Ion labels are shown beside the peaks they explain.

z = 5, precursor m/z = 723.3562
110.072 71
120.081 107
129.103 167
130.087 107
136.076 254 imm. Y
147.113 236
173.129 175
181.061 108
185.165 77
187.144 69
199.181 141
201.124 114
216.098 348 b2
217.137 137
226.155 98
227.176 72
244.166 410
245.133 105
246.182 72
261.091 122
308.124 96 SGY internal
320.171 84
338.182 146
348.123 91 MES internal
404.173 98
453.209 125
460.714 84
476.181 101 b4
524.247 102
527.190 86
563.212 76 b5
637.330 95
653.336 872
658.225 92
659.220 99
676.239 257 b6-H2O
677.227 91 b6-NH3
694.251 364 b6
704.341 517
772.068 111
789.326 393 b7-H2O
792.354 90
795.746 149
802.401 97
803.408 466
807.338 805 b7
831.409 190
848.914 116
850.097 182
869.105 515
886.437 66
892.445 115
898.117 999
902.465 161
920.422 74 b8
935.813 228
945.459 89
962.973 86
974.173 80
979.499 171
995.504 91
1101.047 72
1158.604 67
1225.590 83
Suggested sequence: SQMESMLISGYALNC[Carbamidomethyl]VVGSQGMPKRIVNAKIAC[Carbamidomethyl] (about even)
Precursor neutral mass: 3611.745 Da

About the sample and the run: Material from Homo sapiens was analysed. The fragmentation method was HCD.